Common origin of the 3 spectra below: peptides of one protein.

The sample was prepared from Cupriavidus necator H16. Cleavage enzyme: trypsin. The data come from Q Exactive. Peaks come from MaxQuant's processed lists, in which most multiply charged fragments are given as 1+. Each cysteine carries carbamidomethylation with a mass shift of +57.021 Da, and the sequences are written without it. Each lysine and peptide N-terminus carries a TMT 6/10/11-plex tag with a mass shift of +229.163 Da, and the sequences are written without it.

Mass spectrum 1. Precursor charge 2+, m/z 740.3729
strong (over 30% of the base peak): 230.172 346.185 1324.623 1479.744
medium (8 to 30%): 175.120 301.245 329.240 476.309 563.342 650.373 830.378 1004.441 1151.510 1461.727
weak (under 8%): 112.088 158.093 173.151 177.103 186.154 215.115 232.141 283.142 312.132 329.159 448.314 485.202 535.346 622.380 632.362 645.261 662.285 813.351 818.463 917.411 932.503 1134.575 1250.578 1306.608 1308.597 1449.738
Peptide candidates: {"VFSSPANSDNGR": "99%"}
Marked peaks:
112.088,imm. R-NH3
158.093,y1-NH3
175.120,y1
215.115,y2-NH3
230.172,intact tag
232.141,y2
283.142,internal PAN
301.245,a1
329.159,y3-NH3
329.240,b1
346.185,y3
448.314,a2
476.309,b2
485.202,internal PANSD
535.346,a3
563.342,b3
622.380,a4
632.362,b4-H2O
645.261,y6-NH3
650.373,b4
662.285,y6
813.351,y8-NH3
818.463,b6
830.378,y8
917.411,y9
932.503,b7
1004.441,y10
1134.575,b9
1151.510,y11
1479.744,precursor

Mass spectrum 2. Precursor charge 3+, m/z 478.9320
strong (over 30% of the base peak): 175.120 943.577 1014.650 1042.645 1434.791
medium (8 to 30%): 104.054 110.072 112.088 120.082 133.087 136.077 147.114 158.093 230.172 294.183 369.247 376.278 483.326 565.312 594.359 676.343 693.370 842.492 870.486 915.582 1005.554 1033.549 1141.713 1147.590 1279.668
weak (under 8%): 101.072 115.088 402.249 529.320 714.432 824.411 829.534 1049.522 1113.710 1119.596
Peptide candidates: {"RPQMQYNLR": "99%"}
Marked peaks:
101.072,imm. Q
104.054,imm. M
112.088,imm. R-NH3
136.077,imm. Y
158.093,y1-NH3
175.120,y1
230.172,intact tag
402.249,y3
483.326,b2
565.312,y4
594.359,b3-NH3
676.343,y5-NH3
693.370,y5
824.411,y6
842.492,a5
870.486,b5
1005.554,a6
1033.549,b6
1049.522,y8
1119.596,a7
1147.590,b7
1434.791,precursor

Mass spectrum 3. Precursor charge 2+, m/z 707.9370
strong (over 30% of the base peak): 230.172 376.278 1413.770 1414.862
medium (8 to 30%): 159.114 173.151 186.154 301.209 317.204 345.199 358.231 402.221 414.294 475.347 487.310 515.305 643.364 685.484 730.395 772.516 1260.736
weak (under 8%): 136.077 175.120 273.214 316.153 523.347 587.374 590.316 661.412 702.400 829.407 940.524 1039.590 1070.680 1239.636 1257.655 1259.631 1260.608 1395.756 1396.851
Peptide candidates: {"DGLQSPIVK": "99%"}
Marked peaks:
230.172,intact tag
317.204,a1
345.199,b1
376.278,y1
402.221,b2
475.347,y2
487.310,a3
515.305,b3
643.364,b4
685.484,y4
702.400,a5
730.395,b5
772.516,y5
1070.680,y8

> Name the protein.
Aspartate--tRNA(Asp/Asn) ligase (aspS, Q0KEG8).

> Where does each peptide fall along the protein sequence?
RPQMQYNLR (135-143), VFSSPANSDNGR (311-322), DGLQSPIVK (367-375).

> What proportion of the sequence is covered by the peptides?
Of 602 residues, they cover 30 (5%).